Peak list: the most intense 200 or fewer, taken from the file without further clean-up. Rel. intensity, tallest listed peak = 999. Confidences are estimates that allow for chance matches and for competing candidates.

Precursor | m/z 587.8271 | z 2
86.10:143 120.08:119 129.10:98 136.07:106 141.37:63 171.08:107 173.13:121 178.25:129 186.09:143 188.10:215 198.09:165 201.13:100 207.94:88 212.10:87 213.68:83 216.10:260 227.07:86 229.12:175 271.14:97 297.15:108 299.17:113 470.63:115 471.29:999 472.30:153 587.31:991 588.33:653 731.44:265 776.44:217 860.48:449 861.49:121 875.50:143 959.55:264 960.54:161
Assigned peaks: 471.29 = y4, 731.44 = y6, 860.48 = y7, 959.55 = y8, 216.10 = b2, 198.09 = b2-H2O, 297.15 = b3-H2O, 188.10 = a2, 212.10 = internal PN, 229.12 = internal VE, 86.10 = immonium L/I, 120.08 = immonium F, 861.49 = y7 iso1
Candidates, best first:
  NTVEFIPNLK (0.90)
Monoisotopic mass: 1173.6394 Da | Precursor error: +0.2 ppm | Bonds covered: 4 of 9 | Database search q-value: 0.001 | Order not shown by the fragments: N1-T2, F5-I6, P7-K10

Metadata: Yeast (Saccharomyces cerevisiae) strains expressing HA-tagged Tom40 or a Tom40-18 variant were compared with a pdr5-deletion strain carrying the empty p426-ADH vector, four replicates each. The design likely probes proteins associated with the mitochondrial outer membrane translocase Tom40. Sample details: organism: Saccharomyces cerevisiae. Protease for the digest: trypsin. The experiment used HCD for fragmentation.